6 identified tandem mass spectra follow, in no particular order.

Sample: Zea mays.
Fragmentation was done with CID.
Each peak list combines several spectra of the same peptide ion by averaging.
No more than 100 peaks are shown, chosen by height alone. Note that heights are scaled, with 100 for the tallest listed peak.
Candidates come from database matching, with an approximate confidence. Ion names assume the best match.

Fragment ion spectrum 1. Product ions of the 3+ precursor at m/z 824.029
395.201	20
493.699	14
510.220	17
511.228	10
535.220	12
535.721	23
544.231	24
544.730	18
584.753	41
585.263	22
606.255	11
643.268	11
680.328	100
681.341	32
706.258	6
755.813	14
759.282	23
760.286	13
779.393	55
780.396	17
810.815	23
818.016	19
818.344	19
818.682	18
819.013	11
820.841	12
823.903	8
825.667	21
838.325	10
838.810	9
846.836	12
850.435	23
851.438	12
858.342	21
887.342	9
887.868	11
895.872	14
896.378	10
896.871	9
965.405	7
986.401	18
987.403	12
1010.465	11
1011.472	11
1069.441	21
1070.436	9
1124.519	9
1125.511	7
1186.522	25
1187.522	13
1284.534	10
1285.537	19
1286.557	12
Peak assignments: 395.20: y3 | 510.22: y4 | 680.33: y6 | 779.39: y7 | 850.44: y8 | 1010.47: y9 | 1124.52: y10 | 1284.53: y11 | 759.28: b7 | 858.34: b8 | 986.40: b9 | 493.70: b9 2+ | 544.23: b10 2+ | 1186.52: b11 | 810.82: b14 2+ | 895.87: b16 2+ | 1069.44: b10-H2O | 535.22: b10-H2O 2+ | 535.72: b10-NH3 2+ | 584.75: b11-H2O 2+ | 887.34: b16-NH3 2+ | 818.02: precursor-H2O 3+ | 511.23: y4 isotope | 544.73: b10 2+ isotope | 585.26: b11-H2O 2+ isotope | 681.34: y6 isotope | 760.29: b7 isotope | 780.40: y7 isotope | 818.34: precursor-H2O 3+ isotope | 818.68: precursor-H2O 3+ 2nd isotope | 819.01: precursor-H2O 3+ 3rd isotope | 851.44: y8 isotope | 896.38: b16 2+ isotope | 896.87: b16 2+ 2nd isotope | 987.40: b9 isotope | 1011.47: y9 isotope | 1070.44: b10-H2O isotope | 1125.51: y10 isotope | 1187.52: b11 isotope
Peptide call: RADDDGEVQTVC(cam)NC(cam)AVGLDYGR
ID confidence: 99%
Share of listed intensity explained: 82%
Order taken from the database: R1-E7, G17-L18, Y20-R22

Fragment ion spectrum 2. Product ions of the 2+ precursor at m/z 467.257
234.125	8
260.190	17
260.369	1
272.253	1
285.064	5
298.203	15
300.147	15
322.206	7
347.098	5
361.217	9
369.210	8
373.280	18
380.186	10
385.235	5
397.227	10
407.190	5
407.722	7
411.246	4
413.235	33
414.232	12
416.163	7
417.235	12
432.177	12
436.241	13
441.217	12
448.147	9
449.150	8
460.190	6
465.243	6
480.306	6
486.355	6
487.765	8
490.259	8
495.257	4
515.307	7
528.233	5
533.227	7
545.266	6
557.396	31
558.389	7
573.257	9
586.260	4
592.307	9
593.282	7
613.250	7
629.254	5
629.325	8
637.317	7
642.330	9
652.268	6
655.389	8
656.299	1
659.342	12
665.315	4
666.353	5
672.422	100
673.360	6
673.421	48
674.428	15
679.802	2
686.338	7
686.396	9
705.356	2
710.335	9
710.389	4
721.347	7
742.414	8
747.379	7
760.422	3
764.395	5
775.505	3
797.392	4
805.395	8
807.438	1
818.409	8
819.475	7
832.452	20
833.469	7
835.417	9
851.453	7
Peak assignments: 260.19: y2 | 373.28: y3 | 486.36: y4 | 557.40: y5 | 672.42: y6 | 832.45: y7 | 448.15: b4 | 655.39: y6-NH3 | 656.30: b6-H2O | 300.15: int. N(deam)AL | 347.10: int. C(cam)N(deam)A | 413.24: int. N(deam)ALL | 414.23: int. N(deam)ALL isotope | 673.42: y6 isotope | 674.43: y6 2nd isotope
Peptide call: TC(cam)N(deam)ALLLK
ID confidence: 99%
Share of listed intensity explained: 43%
Order taken from the database: L7-K8

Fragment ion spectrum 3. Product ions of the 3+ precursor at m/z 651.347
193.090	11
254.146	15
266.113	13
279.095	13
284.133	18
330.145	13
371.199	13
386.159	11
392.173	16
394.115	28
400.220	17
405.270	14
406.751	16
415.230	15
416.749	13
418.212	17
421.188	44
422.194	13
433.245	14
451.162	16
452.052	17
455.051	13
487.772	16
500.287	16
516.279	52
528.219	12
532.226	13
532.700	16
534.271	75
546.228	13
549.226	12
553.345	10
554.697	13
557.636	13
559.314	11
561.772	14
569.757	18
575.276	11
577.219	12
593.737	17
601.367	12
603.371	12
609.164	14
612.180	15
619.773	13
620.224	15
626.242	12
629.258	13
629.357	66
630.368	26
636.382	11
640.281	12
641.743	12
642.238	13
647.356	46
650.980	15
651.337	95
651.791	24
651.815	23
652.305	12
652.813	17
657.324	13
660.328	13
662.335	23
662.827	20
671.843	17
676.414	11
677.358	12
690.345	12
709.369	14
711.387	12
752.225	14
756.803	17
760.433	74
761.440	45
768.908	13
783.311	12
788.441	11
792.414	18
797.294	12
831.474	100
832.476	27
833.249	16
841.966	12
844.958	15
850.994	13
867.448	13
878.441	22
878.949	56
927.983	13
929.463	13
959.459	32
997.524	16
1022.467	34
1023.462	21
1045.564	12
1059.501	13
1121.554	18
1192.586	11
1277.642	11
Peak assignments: 284.13: y2 | 421.19: y3 | 534.27: y4 | 647.36: y5 | 760.43: y6 | 831.47: y7 | 1045.56: y9 | 662.34: y11 2+ | 878.44: y15 2+ | 927.98: y16 2+ | 254.15: b3 | 516.28: b5 | 629.36: b6 | 792.41: b7 | 1022.47: b9 | 1121.55: b10 | 1192.59: b11 | 601.37: a6 | 651.34: precursor 3+ | 392.17: int. IYD | 394.12: int. YDD | 433.25: int. GYVI | 422.19: y3 isotope | 630.37: b6 isotope | 662.83: y11 2+ isotope | 761.44: y6 isotope | 832.48: y7 isotope | 1023.46: b9 isotope
Peptide call: PVGYVIYDDVALLLHQH
ID confidence: 99%
Share of listed intensity explained: 48%
Order taken from the database: Y4-V5, Q16-H17

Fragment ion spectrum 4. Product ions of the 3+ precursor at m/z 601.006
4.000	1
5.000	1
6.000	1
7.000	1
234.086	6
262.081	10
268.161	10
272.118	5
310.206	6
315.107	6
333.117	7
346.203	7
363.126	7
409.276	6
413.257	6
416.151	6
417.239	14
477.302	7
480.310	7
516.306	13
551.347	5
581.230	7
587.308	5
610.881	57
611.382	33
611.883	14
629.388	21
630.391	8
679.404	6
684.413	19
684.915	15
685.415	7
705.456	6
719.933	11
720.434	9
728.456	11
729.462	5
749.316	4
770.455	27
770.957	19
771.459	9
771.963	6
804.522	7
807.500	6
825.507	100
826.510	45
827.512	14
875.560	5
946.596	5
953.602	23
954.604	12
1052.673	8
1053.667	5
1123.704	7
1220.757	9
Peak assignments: 346.20: y4 | 417.24: y5 | 516.31: y6 | 629.39: y7 | 728.46: y8 | 825.51: y9 | 413.26: y9 2+ | 953.60: y10 | 477.30: y10 2+ | 1052.67: y11 | 1123.70: y12 | 1220.76: y13 | 610.88: y13 2+ | 684.41: y14 2+ | 719.93: y15 2+ | 770.46: y16 2+ | 262.08: b2 | 363.13: b3 | 581.23: b5 | 749.32: b7 | 416.15: b4-H2O | 234.09: a2 | 268.16: int. PAV | 310.21: int. PVL | 315.11: int. C(cam)TA-H2O | 333.12: int. C(cam)TA | 409.28: int. PVLV | 480.31: int. PVLVA | 551.35: int. PVLVAA | 611.38: y13 2+ isotope | 611.88: y13 2+ 2nd isotope | 630.39: y7 isotope | 684.92: y14 2+ isotope | 685.42: y14 2+ 2nd isotope | 720.43: y15 2+ isotope | 729.46: y8 isotope | 770.96: y16 2+ isotope | 771.46: y16 2+ 2nd isotope | 771.96: y16 2+ 3rd isotope | 826.51: y9 isotope | 827.51: y9 2nd isotope | 954.60: y10 isotope | 1053.67: y11 isotope
Peptide call: TC(cam)TAFPAVKPVLVAAGAK
ID confidence: 99%
Share of listed intensity explained: 93%
Order taken from the database: T1-C2, A15-K18

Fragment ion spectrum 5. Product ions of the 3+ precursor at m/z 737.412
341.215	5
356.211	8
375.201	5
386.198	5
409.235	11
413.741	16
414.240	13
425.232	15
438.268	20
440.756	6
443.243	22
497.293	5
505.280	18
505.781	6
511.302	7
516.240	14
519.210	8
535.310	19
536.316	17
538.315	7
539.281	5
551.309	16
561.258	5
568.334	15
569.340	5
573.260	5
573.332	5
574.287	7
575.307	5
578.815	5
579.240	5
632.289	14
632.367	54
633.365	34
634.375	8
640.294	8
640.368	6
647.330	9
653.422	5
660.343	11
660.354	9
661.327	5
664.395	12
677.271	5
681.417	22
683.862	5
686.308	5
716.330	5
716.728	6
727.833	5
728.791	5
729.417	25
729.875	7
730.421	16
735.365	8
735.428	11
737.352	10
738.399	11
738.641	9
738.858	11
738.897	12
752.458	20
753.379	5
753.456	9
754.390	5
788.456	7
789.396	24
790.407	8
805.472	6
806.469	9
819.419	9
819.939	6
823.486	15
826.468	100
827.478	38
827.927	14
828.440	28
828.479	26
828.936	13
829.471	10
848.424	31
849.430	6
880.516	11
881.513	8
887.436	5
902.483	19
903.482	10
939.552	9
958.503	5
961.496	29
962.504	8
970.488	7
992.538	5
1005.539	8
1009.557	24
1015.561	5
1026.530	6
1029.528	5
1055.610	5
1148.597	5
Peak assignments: 341.22: y3 | 438.27: y4 | 535.31: y5 | 632.37: y6 | 729.42: y7 | 826.47: y8 | 413.74: y8 2+ | 939.55: y9 | 729.88: y14 2+ | 497.29: b5 | 568.33: b6 | 681.42: b7 | 752.46: b8 | 823.49: b9 | 880.52: b10 | 1009.56: b11 | 409.24: b4-NH3 | 551.31: b6-NH3 | 664.40: b7-NH3 | 735.43: b8-NH3 | 805.47: b9-H2O | 806.47: b9-NH3 | 992.54: b11-NH3 | 653.42: a7 | 414.24: y8 2+ isotope | 569.34: b6 isotope | 633.37: y6 isotope | 634.38: y6 2nd isotope | 730.42: y7 isotope | 753.46: b8 isotope | 827.48: y8 isotope | 828.48: y8 2nd isotope | 829.47: y8 3rd isotope | 881.51: b10 isotope
Peptide call: QLIAAALAAGEFN(deam)LPPPPPPPK
ID confidence: 99%
Share of listed intensity explained: 50%
Order taken from the database: Q1-A5, F12-N13, P20-K22

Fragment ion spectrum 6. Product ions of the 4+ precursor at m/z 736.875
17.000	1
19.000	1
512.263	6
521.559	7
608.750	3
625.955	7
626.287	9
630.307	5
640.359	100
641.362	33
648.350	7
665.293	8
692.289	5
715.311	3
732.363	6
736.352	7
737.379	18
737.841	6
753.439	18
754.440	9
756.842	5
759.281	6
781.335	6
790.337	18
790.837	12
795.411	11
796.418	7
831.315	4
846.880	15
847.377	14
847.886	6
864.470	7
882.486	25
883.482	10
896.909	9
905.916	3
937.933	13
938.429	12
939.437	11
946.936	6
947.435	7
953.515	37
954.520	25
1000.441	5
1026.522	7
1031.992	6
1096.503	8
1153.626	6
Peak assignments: 640.36: y6 | 753.44: y7 | 882.49: y8 | 953.52: y9 | 1153.63: y11 | 759.28: b6 | 608.75: b10 2+ | 665.29: b11 2+ | 790.34: b13 2+ | 846.88: b14 2+ | 946.94: b16 2+ | 1031.99: b18 2+ | 1096.50: b19 2+ | 864.47: y8-H2O | 781.34: b13-H2O 2+ | 937.93: b16-H2O 2+ | 732.36: precursor-H2O 4+ | 641.36: y6 isotope | 754.44: y7 isotope | 790.84: b13 2+ isotope | 847.38: b14 2+ isotope | 847.89: b14 2+ 2nd isotope | 883.48: y8 isotope | 938.43: b16-H2O 2+ isotope | 947.44: b16 2+ isotope | 954.52: y9 isotope
Peptide call: RNDEEDAKEELYSLVTVAEIPPEGLK
ID confidence: 90%
Share of listed intensity explained: 74%
Order taken from the database: R1-D6, A7-E10, Y12-S13, P21-K26